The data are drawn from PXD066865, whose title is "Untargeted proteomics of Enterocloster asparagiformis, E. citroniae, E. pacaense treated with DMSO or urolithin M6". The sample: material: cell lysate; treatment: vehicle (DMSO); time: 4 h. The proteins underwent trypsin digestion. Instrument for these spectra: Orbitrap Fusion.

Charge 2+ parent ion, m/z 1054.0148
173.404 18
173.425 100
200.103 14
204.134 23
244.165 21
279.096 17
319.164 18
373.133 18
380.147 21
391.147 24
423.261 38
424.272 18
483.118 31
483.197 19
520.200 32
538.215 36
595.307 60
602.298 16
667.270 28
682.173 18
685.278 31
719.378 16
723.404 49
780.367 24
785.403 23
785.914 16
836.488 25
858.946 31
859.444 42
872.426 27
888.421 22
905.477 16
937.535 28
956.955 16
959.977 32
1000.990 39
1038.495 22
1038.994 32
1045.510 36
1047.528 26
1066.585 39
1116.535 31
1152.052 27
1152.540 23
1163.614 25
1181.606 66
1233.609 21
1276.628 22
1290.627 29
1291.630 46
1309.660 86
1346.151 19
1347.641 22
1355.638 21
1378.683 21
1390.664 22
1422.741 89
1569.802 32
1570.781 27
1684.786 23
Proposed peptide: TSSDFFLQDETLKGDYLK, 99%
Modified residues: none; Calculated monoisotopic mass: 2106.0157 Da; Error: -0.3 ppm; Intensity explained: 50%; Source protein: Zinc-ribbon domain-containing protein (ABID13_002688, A0AA41FLN2); Neutral mass: 2106.015 Da; Stretches of unproven order: T1-S2, S3-D4, G14-D15, Y16-K18
Marked peaks: 279.096 internal DY | 373.133 b4-H2O | 391.147 b4 | 423.261 y3 | 520.200 b5-H2O | 538.215 b5 | 595.307 y5 | 667.270 b6-H2O | 685.278 b6 | 723.404 y6 | 780.367 b7-H2O | 785.403 y13 2+ | 836.488 y7 | 858.946 y14 2+ | 859.444 y14 2+ isotope | 937.535 y8 | 959.977 y16 2+ | 1045.510 parent-NH3 2+ | 1066.585 y9 | 1181.606 y10 | 1309.660 y11 | 1422.741 y12 | 1569.802 y13 | 1684.786 b15